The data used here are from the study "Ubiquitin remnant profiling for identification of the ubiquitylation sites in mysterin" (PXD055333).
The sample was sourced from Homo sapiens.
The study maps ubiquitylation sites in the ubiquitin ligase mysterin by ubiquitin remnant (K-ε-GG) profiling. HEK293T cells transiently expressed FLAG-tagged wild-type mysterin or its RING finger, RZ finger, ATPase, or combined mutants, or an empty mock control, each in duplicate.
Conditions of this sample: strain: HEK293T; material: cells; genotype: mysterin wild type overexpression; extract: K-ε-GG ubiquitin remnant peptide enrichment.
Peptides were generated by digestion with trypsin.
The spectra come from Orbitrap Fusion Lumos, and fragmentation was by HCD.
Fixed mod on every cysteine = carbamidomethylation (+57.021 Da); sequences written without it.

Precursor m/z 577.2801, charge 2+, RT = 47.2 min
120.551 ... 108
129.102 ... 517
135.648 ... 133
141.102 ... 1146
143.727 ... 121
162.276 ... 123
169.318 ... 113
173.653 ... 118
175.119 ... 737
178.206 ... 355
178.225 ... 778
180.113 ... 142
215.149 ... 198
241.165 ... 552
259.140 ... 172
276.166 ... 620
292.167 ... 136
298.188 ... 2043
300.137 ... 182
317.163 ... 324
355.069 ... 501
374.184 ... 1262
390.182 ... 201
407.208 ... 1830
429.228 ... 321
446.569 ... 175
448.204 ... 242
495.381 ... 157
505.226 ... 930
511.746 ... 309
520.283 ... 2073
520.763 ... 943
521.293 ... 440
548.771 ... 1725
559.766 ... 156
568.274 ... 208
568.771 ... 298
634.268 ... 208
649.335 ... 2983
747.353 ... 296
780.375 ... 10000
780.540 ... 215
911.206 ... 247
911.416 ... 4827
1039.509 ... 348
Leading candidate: K(+114.04)MMEIMTR
Certainty: 99%
Next best: -
Molecular formula: C46H84N14O14S3 | Theoretical neutral mass: 1152.5454 Da | Precursor mass error: +0.3 ppm | Explained intensity: 63% | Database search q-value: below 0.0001
Peak identities: 175.119 y1; 276.166 y2; 407.208 y3; 649.335 y5; 780.375 y6; 911.416 y7; 374.184 b2; 505.226 b3; 634.268 b4; 747.353 b5; 259.140 y2-NH3; 390.182 y3-NH3; 215.149 a1; 568.274 prec-H2O++; 568.771 prec-NH3++